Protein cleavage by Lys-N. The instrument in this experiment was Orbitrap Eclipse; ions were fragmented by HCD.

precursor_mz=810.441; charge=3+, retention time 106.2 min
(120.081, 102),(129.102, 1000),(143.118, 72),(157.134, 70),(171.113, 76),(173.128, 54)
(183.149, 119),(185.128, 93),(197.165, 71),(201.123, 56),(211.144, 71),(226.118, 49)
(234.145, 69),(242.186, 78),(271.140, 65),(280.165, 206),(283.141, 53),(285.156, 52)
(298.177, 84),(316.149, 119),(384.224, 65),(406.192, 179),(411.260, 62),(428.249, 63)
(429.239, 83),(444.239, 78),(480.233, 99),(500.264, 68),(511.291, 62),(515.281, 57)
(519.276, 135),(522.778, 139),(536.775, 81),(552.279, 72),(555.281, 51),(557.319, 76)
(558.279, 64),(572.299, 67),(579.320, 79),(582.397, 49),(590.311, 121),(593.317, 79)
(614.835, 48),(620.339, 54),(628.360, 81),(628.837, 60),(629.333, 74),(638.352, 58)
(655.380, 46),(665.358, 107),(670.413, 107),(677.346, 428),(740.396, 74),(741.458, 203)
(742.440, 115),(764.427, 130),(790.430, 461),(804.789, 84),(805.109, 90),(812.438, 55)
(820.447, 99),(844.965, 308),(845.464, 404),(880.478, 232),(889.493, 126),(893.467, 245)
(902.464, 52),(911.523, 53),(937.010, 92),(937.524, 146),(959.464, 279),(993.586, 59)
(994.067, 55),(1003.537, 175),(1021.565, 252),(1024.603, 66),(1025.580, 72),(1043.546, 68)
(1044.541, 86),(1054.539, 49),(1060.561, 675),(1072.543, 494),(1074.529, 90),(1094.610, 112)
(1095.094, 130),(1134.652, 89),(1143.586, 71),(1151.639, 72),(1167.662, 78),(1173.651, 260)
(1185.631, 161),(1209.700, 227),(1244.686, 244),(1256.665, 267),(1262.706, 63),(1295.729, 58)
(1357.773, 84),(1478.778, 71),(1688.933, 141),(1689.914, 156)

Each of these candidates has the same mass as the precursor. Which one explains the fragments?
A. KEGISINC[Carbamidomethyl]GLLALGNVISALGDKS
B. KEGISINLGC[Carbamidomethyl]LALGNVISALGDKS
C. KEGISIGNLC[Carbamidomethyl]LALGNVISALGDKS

A (KEGISINC[Carbamidomethyl]GLLALGNVISALGDKS).

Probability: 0.99
Fragment matches:
m/z 234.145: y2
m/z 271.140: internal GNV
m/z 285.156: internal LGN
m/z 384.224: internal LGNV
m/z 406.192: y4
m/z 428.249: b4
m/z 480.233: b9++
m/z 515.281: b5
m/z 519.276: y5
m/z 536.775: b10++
m/z 572.299: y6-H2O
m/z 590.311: y6
m/z 593.317: b11++
m/z 628.360: b6
m/z 628.837: b12++
m/z 677.346: y7
m/z 790.430: y8
m/z 820.447: b16++
m/z 889.493: y9
m/z 959.464: b9
m/z 1003.537: y10
m/z 1043.546: y11-NH3
m/z 1044.541: y11-NH3 13C
m/z 1054.539: b10-H2O
m/z 1060.561: y11
m/z 1072.543: b10
m/z 1173.651: y12
m/z 1185.631: b11
m/z 1244.686: y13
m/z 1256.665: b12
m/z 1357.773: y14